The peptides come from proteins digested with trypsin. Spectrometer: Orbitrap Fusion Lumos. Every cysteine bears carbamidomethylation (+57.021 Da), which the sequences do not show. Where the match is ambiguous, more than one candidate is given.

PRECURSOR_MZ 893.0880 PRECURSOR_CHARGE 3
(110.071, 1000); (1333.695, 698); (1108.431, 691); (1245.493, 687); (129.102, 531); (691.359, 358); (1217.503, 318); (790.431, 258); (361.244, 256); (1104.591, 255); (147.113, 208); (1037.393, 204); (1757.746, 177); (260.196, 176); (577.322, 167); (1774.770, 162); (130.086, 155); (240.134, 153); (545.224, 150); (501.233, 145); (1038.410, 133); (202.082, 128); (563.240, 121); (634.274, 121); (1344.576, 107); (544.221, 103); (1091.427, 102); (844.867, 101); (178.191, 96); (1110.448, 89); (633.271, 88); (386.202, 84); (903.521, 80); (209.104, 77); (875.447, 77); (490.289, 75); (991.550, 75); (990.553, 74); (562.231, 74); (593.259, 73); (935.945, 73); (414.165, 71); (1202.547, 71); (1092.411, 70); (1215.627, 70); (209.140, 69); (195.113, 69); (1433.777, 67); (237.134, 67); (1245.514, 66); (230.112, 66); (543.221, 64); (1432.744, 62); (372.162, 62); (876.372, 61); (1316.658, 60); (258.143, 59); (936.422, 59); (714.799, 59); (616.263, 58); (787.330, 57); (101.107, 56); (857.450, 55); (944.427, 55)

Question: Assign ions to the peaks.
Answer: y1 +K = 147.113 | y2 +L = 260.196 | y3 +T = 361.244 | y4 +E = 490.289 | y5 +S = 577.322 | y6 +N = 691.359 | y7 +V = 790.431 | y8 +L = 903.521 | y9 +S = 990.553 | y10 +N = 1104.591 | y12 +TQ = 1333.695 | y13 +V = 1432.744 | b2 +KE = 258.143 | b3 +Q = 386.202 | b4 +D = 501.233 | b8 = 1037.393 | b9 +A = 1108.431 | b10 +H = 1245.493 | b11 +V = 1344.576 | b13^2+ +TQ = 787.330 | b15 +NS = 1774.770 | b16^2+ +L = 944.427 | y1-H2O = 129.102 | y1-NH3 = 130.086 | y4-NH3^2+ = 237.134 | y11-NH3 = 1215.627 | y12-NH3 = 1316.658 | b2-H2O = 240.134 | b9-NH3 = 1091.427 | b12-NH3^2+ = 714.799 | b15-NH3 = 1757.746 | a1 = 101.107 | a10 = 1217.503 | internal NS = 202.082 | internal AH = 209.104 | internal TQ = 230.112 | imm H = 110.071 | y9 iso1 = 991.550

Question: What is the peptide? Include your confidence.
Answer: KEQDCFNDAHVTQNSLVNSETLK
How sure: confident
Next best: n/a

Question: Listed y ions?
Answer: y1, y2, y3, y4, y5, y6, y7, y8, y9, y10, y12 and y13.

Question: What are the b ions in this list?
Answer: b2, b3, b4, b8, b9, b10, b11, b13, b15 and b16.

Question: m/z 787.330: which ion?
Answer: That peak, m/z 787.330, is b13^2+: the first 13 residues (KEQDCFNDAHVTQ), charge 2+.

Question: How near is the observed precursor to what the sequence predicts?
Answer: A theoretical m/z of 893.0889 puts the error at -1.0 ppm.